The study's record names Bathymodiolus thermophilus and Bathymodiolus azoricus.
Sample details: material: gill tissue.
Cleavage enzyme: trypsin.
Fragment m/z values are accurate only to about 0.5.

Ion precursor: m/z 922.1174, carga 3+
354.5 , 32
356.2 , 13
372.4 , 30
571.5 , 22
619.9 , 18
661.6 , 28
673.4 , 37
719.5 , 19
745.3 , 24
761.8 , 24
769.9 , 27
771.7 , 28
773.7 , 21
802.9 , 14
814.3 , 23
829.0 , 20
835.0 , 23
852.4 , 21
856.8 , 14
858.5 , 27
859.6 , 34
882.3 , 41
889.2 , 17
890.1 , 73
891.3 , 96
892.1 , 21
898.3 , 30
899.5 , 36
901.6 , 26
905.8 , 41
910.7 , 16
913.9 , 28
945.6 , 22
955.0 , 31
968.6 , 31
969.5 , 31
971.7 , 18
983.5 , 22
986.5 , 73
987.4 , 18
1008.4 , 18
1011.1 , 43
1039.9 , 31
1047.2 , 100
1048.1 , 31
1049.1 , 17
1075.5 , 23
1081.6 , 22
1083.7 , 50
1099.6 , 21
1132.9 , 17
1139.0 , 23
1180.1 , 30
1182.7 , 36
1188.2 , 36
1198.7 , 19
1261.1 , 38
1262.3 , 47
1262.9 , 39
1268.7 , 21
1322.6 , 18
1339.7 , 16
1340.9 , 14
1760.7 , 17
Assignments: 1047.2 is b21^2, 890.1 is y16^2, 986.5 is b11, 1083.7 is b12, 1011.1 is y19^2, 1261.1 is b25^2, 899.5 is y8, 1182.7 is y22^2, 1188.2 is b24-H2O^2, 354.5 is y3-H2O, 968.6 is b11-H2O, 969.5 is b11-NH3, 372.4 is y3, 898.3 is b18^2, 661.6 is b14-H2O^2, 771.7 is y7, 769.9 is b16^2, 858.5 is b10, 1075.5 is y20^2, 1139.0 is y21^2, 571.5 is y5, 1081.6 is y10-NH3, 987.4 is b11 isotope, 889.2 is b18-H2O^2, 1339.7 is b14, 1340.9 is b14 isotope
Proposed peptide: SQGGASQQGGQPQQQAQQAQVTQAQPK
Est. probability: 0.90
Other possibilities: none
PTMs: none | Calculated monoisotopic mass: 2763.3284 Da | Bonds covered: 16 of 26 | Neutral mass: 2763.330 Da | Residues the ladder does not order: S1-A5, Q15-A16, Q23-A24, P26-K27